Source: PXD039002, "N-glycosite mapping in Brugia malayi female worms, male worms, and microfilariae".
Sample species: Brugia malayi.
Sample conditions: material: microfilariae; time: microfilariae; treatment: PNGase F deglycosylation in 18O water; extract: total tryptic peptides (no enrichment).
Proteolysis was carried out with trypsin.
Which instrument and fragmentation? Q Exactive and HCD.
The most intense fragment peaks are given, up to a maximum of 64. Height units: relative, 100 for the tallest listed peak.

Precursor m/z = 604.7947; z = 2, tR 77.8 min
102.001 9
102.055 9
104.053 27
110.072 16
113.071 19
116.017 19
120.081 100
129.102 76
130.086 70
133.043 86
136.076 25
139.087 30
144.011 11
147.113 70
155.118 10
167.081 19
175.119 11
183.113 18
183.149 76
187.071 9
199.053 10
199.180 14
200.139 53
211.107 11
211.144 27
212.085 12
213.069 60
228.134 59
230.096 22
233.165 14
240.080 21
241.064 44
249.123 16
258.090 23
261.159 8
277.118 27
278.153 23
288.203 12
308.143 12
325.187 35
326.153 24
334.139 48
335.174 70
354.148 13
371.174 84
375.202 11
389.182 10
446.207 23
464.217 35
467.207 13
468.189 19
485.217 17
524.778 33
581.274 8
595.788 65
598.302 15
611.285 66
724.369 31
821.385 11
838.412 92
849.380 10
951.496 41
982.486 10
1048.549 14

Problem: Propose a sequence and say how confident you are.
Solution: C(+57.02)PINIFEGMK
How sure: almost certain
Runners-up: nothing close

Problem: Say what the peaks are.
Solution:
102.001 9 unassigned
102.055 9 imm E
104.053 27 imm M
110.072 16 unassigned
113.071 19 unassigned
116.017 19 unassigned
120.081 100 imm F
129.102 76 y1-H2O
130.086 70 y1-NH3
133.043 86 a1
136.076 25 unassigned
139.087 30 unassigned
144.011 11 unassigned
147.113 70 y1
155.118 10 unassigned
167.081 19 unassigned
175.119 11 unassigned
183.113 18 unassigned
183.149 76 internal PI-CO
187.071 9 internal EG
199.053 10 unassigned
199.180 14 unassigned
200.139 53 internal IN-CO
211.107 11 unassigned
211.144 27 internal PI
212.085 12 unassigned
213.069 60 unassigned
228.134 59 internal IN
230.096 22 a2
233.165 14 internal IF-CO
240.080 21 b2-H2O
241.064 44 unassigned
249.123 16 internal FE-CO
258.090 23 b2
261.159 8 internal IF
277.118 27 internal FE
278.153 23 y2
288.203 12 unassigned
308.143 12 unassigned
325.187 35 internal PIN
326.153 24 unassigned
334.139 48 internal FEG
335.174 70 y3
354.148 13 unassigned
371.174 84 b3
375.202 11 internal NIF
389.182 10 unassigned
446.207 23 y4-H2O
464.217 35 y4
467.207 13 b4-H2O
468.189 19 b4-NH3
485.217 17 b4
524.778 33 y9 2+
581.274 8 b5-NH3
595.788 65 precursor-H2O 2+
598.302 15 b5
611.285 66 y5
724.369 31 y6
821.385 11 y7-NH3
838.412 92 y7
849.380 10 unassigned
951.496 41 y8
982.486 10 unassigned
1048.549 14 y9

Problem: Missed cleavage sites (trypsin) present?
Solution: None present.

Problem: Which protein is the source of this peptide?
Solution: Succinate--CoA ligase [ADP-forming] subunit beta, mitochondrial (bma-suca-1, A0A0K0JDI4), residues 176 to 185.